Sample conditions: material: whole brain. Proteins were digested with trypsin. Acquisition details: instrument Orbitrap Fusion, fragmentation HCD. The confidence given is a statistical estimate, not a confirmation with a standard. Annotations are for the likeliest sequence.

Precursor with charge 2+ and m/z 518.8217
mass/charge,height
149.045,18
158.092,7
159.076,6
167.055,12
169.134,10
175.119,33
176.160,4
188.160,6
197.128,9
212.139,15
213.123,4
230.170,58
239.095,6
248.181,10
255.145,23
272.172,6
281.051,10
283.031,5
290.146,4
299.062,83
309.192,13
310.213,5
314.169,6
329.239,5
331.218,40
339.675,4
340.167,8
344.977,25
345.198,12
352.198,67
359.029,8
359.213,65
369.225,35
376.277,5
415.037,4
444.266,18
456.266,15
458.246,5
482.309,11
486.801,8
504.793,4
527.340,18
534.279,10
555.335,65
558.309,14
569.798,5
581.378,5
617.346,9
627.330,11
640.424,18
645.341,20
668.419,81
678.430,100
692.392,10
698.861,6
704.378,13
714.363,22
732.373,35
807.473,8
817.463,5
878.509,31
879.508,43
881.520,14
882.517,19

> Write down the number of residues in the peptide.
It has 7 residues.

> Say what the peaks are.
158.092 is y1-NH3, 169.134 is internal PV-CO, 175.119 is y1, 197.128 is internal PV, 230.170 is tag ion, 255.145 is y2-NH3, 272.172 is y2, 310.213 is internal PVL, 331.218 is a1, 352.198 is y3-NH3, 359.213 is b1, 369.225 is y3, 456.266 is b2, 482.309 is y4, 527.340 is a3, 555.335 is b3, 581.378 is y5, 640.424 is a4, 668.419 is b4, 678.430 is y6

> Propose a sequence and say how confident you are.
{"[TMT6plex]-EPVLPPR": "confident"}

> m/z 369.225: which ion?
The m/z 369.225 peak is y3, meaning the last 3 residues (PPR), charge 1+.

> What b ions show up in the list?
b1, b2, b3 and b4.

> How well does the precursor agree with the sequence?
Theoretical m/z = 518.8213, thus error = +0.8 ppm.